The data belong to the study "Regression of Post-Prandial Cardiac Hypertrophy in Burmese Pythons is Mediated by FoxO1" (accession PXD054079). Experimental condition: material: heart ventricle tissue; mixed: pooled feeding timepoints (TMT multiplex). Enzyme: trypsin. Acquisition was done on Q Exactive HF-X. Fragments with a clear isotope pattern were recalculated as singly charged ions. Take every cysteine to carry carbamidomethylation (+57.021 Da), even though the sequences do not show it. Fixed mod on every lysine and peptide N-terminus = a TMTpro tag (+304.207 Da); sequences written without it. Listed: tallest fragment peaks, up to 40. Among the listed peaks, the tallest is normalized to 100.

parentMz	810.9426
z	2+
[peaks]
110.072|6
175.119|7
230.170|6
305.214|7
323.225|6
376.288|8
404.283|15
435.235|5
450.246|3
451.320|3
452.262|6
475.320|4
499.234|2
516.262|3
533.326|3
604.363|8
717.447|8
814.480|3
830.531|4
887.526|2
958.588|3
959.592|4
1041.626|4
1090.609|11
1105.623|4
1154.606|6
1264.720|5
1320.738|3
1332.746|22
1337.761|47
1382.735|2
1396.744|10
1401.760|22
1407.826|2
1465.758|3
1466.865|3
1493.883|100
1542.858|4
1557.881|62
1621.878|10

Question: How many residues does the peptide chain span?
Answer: 11 residues long.

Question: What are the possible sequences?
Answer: VAEILQM[Oxidation]PPM[Oxidation]R, probability 99%

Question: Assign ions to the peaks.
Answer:
* 175.119 = y1
* 305.214 = intact tag
* 376.288 = a1
* 404.283 = b1
* 452.262 = y4-CH4SO
* 475.320 = b2
* 499.234 = y4-NH3
* 516.262 = y4
* 604.363 = b3
* 717.447 = b4
* 830.531 = b5
* 958.588 = b6
* 1041.626 = b7-CH4SO
* 1105.623 = b7

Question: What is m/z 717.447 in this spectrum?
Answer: It is b4 at m/z 717.447: the first 4 residues (VAEI), charge 1+.

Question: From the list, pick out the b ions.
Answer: b1, b2, b3, b4, b5, b6 and b7.